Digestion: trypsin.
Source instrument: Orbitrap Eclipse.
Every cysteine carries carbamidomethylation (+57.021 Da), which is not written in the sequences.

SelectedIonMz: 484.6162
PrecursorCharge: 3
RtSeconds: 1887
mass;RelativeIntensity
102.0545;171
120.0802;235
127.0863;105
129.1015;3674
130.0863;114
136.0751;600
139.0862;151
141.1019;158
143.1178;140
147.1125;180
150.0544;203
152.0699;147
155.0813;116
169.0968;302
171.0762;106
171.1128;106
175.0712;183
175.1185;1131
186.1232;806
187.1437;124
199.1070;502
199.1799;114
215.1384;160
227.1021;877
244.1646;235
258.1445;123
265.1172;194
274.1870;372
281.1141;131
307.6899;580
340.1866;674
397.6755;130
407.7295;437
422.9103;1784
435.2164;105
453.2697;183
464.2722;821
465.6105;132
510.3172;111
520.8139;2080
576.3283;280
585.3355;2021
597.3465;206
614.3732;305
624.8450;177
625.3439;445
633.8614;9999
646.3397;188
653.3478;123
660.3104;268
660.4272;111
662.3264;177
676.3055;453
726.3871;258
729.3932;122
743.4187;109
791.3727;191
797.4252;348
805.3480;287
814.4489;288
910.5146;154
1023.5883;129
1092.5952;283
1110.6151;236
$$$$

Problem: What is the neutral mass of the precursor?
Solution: 1450.827 Da, found by subtracting 1.00728 from the m/z and multiplying the difference by 3.

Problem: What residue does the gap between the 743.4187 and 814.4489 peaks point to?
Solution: Taking the difference yields 71.0302, in agreement with alanine (A), residue mass 71.0371.

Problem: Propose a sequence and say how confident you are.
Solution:
1. GKPELLAESPVRR - firm

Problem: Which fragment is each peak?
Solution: 102.0545 [imm(E)]; 169.0968 [b2-NH3+]; 175.1185 [y1+]; 186.1232 [b2+]; 199.1070 [PE-CO internal]; 227.1021 [PE internal]; 307.6899 [y5++]; 340.1866 [PEL internal]; 407.7295 [y7++]; 422.9103 [y11+++]; 453.2697 [PELL internal]; 464.2722 [y8++]; 465.6105 [y12+++]; 510.3172 [y4-NH3+]; 520.8139 [y9++]; 576.3283 [y10-H2O++]; 585.3355 [y10++]; 597.3465 [y5-NH3+]; 614.3732 [y5+]; 625.3439 [y11-NH3++]; 633.8614 [y11++]; 653.3478 [PELLAE internal]; 726.3871 [y6-NH3+]; 743.4187 [y6+]; 797.4252 [y7-NH3+]; 814.4489 [y7+]; 910.5146 [y8-NH3+]; 1023.5883 [y9-NH3+]